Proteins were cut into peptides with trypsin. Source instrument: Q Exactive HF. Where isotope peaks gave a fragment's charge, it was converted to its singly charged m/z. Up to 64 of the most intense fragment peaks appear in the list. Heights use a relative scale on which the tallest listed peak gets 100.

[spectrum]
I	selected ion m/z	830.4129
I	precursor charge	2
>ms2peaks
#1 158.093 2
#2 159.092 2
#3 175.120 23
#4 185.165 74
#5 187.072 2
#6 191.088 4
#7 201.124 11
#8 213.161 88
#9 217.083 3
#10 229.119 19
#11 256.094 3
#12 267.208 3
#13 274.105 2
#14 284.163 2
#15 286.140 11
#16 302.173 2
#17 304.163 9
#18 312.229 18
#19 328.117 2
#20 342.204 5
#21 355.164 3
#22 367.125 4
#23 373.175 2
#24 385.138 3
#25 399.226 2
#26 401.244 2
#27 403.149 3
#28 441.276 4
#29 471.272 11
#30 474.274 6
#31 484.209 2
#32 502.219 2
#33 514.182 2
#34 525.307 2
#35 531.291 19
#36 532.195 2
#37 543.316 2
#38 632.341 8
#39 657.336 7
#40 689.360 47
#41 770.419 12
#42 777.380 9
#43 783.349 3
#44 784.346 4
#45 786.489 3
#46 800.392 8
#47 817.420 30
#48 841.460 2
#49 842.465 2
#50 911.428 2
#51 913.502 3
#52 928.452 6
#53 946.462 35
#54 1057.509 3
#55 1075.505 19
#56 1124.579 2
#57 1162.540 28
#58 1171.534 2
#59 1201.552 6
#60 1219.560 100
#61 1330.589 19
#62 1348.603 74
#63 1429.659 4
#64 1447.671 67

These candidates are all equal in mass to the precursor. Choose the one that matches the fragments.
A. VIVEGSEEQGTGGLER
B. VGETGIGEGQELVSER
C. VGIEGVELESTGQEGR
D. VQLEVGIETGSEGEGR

Select A (VIVEGSEEQGTGGLER). Matched b and y ions by option: 16 for A, 5 for B, 2 for C and 1 for D.

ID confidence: 0.99
Marked peaks: {"y1-NH3": 158.09, "y1": 175.12, "a2": 185.17, "int. EG": 187.07, "int. VE-CO": 201.12, "b2": 213.16, "int. SE": 217.08, "int. VE": 229.12, "int. EGS-H2O": 256.09, "int. EGS": 274.11, "int. VEG": 286.14, "y2": 304.16, "b3": 312.23, "int. IVE": 342.20, "int. VEGS": 373.18, "int. IVEG": 399.23, "int. EGSE": 403.15, "b4": 441.28, "y4": 474.27, "y5": 531.29, "y6": 632.34, "y7": 689.36, "y8-NH3": 800.39, "y8": 817.42, "y9-H2O": 928.45, "y9": 946.46, "y10": 1075.51, "y11": 1162.54, "y12-H2O": 1201.55, "y12": 1219.56, "y13-H2O": 1330.59, "y13": 1348.60, "y14-H2O": 1429.66, "y14": 1447.67}